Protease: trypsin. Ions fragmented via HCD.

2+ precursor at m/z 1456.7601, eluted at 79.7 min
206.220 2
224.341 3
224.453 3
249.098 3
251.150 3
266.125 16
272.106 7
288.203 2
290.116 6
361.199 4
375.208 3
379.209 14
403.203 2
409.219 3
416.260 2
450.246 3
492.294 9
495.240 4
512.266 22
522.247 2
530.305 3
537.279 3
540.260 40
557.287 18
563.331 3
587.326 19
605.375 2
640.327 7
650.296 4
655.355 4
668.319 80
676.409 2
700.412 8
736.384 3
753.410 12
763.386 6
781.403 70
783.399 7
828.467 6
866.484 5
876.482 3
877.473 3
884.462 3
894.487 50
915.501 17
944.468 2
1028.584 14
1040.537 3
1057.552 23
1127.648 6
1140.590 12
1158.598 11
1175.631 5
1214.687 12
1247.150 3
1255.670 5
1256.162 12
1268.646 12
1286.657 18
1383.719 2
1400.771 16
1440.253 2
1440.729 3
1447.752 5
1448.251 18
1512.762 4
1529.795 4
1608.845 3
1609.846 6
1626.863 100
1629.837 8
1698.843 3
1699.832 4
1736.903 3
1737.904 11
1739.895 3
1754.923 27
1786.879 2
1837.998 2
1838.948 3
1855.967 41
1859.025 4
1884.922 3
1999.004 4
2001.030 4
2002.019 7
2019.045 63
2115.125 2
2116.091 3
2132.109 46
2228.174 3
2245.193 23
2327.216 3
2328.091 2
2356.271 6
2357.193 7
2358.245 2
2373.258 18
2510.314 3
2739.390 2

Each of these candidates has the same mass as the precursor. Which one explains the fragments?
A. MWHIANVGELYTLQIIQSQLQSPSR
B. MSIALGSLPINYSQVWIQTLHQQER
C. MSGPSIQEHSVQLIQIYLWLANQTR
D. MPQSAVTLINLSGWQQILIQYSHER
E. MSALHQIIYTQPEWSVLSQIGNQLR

MSALHQIIYTQPEWSVLSQIGNQLR, option E.

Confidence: 99%
Annotation: 1626.86 y14 | 668.32 b6 | 781.40 b7 | 2019.05 y17 | 894.49 b8 | 2132.11 y18 | 1855.97 y16 | 540.26 b5 | 1754.92 y15 | 2245.19 y19 | 1057.55 b9 | 512.27 a5 | 587.33 y5 | 1448.25 p-NH3²⁺ | 2373.26 y20 | 1286.66 b11 | 915.50 y8 | 1400.77 y12 | 266.13 internal-HQ | 1028.58 y9 | 379.21 internal-LHQ | 1140.59 b10-H2O | 1268.65 b11-H2O | 753.41 a7 | 1256.16 y21²⁺+i | 1214.69 y11 | 1158.60 b10 | 1737.90 y15-NH3 | 492.29 internal-LHQI | 700.41 y6 | 2002.02 y17-NH3 | 640.33 a6 | 272.11 b3-H2O | 290.12 b3 | 1127.65 y10 | 828.47 y7 | 1609.85 y14-NH3 | 763.39 b7-H2O | 1447.75 p-H2O²⁺ | 1255.67 y21²⁺ | 1529.80 y13 | 1512.76 b13 | 1699.83 b14+i | 2001.03 y17-H2O | 530.31 y4 | 375.21 a4 | 1838.95 y16-NH3 | 876.48 b8-H2O | 450.25 internal-ALHQ | 1608.85 y14-H2O | 251.15 internal-LH | 1247.15 y21-NH3²⁺ | 2228.17 y19-NH3 | 1698.84 b14 | 409.22 internal-SALH | 2510.31 y21 | 1884.92 b16 | 1736.90 y15-H2O | 288.20 y2 | 416.26 y3 | 1383.72 b12 | 522.25 b5-H2O | 403.20 b4